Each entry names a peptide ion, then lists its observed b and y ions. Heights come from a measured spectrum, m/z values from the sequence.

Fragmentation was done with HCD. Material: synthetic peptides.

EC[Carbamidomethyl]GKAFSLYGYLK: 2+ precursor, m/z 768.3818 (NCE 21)
147.113|25 <y1>, 260.197|32 <y2>,
290.081|38 <b2>, 347.102|18 <b3>,
423.260|12 <y3>, 480.282|24 <y4>,
546.234|32 <b5>, 623.845|33 <y11++>,
638.787|18 <b11++>, 643.345|18 <y5>,
693.302|21 <b6>, 695.329|11 <b12++>,
703.860|100 <y12++>, 756.429|13 <y6>,
843.461|45 <y7>, 893.419|11 <b8>,
990.529|78 <y8>, 1056.482|11 <b9>,
1061.567|90 <y9>, 1246.683|27 <y11>,
1276.567|18 <b11>, 1389.651|18 <b12>

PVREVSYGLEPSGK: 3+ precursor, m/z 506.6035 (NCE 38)
147.113|21 <y1>, 194.613|4 <y4++>,
197.128|7 <b2>, 204.134|25 <y2>,
241.640|12 <b4++>, 291.166|27 <y3>,
334.690|7 <b6++>, 353.230|4 <b3>,
388.219|100 <y4>, 482.272|14 <b4>,
517.262|8 <y5>, 581.341|10 <b5>,
630.346|6 <y6>, 668.373|34 <b6>,
687.367|27 <y7>, 831.436|4 <b7>,
850.430|4 <y8>, 888.457|27 <b8>,
1001.541|4 <b9>, 1130.584|3 <b10>

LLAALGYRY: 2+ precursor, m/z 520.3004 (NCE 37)
182.081|14 <y1>, 227.175|42 <b2>,
298.213|15 <b3>, 338.182|5 <y2>,
369.250|5 <b4>, 558.267|36 <y4>,
671.351|23 <y5>, 742.388|34 <y6>,
813.425|100 <y7>, 926.509|15 <y8>

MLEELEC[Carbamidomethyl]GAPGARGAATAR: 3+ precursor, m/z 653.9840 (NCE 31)
175.119|9 <y1>, 245.132|22 <b2>,
374.174|11 <b3>, 464.260|27 <y10++>,
499.778|7 <y11++>, 503.217|7 <b4>,
528.289|31 <y12++>, 608.304|62 <y13++>,
672.826|79 <y14++>, 729.368|57 <y15++>,
793.889|56 <y16++>, 858.410|100 <y17++>,
914.952|19 <y18++>

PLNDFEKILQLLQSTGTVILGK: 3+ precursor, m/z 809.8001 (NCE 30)
147.113|82 <y1>, 204.134|52 <y2>,
211.144|93 <b2>, 317.218|57 <y3>,
325.187|16 <b3>, 430.302|29 <y4>,
440.214|34 <b4>, 599.827|23 <b10++>,
656.369|67 <b11++>, 687.440|31 <y7>,
716.325|29 <b6>, 788.488|91 <y8>,
875.520|100 <y9>, 1003.578|90 <y10>,
1109.128|26 <y20++>, 1116.662|66 <y11>